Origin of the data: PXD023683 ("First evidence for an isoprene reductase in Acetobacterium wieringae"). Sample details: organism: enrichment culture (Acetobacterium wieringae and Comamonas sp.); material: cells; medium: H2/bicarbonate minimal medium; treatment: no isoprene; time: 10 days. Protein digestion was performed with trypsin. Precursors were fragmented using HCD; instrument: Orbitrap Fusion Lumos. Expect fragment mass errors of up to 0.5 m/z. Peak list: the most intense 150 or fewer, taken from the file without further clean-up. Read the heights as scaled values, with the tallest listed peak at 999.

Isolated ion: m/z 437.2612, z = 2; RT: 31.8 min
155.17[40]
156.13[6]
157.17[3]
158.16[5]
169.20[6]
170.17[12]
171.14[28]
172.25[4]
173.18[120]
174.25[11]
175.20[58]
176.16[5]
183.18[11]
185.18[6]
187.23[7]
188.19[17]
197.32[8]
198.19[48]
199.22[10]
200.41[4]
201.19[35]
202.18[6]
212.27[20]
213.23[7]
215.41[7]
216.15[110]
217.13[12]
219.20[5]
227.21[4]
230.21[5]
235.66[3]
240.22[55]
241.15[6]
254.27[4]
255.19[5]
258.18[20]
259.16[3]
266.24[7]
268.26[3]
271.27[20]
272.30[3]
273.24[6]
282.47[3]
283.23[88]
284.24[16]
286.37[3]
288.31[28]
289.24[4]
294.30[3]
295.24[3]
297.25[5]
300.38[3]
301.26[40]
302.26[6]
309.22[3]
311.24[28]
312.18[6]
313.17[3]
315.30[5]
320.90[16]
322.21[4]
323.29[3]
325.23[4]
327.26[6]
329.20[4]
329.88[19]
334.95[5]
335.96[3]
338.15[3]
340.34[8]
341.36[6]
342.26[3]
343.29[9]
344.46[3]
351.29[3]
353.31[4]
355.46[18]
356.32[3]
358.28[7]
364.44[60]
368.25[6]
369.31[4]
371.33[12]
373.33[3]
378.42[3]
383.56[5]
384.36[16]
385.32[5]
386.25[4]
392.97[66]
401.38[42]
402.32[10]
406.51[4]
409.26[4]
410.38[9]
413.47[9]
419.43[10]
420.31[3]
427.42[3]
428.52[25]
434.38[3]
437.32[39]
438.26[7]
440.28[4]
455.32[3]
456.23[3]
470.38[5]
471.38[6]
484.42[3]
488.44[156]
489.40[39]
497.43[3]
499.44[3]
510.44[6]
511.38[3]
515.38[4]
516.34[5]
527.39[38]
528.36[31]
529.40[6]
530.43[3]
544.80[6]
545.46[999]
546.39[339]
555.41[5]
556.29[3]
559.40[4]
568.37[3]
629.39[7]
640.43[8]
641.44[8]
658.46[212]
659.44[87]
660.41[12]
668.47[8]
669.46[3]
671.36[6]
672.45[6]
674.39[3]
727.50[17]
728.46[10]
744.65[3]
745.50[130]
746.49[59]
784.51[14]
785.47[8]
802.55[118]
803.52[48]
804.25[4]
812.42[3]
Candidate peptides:
  AGSLGSLIR | 0.99
Calculated mass: 872.5080 Da | Mass error: -0.1 ppm | Matched intensity: 67%
Explained peaks:
- y5, 545.46
- y5 13C, 546.39
- y6, 658.46
- y4, 488.44
- y7, 745.50
- y8, 802.55
- b3, 216.15
- y6 13C, 659.44
- y7 13C, 746.49
- y1, 175.20
- y8 13C, 803.52
- b3-H2O, 198.19
- y3, 401.38
- a4, 301.26
- y4 13C, 489.40
- y5-H2O, 527.39
- y2, 288.31
- b4-H2O, 311.24
- precursor-H2O++, 428.52
- y2-NH3, 271.27
- y3 13C, 402.32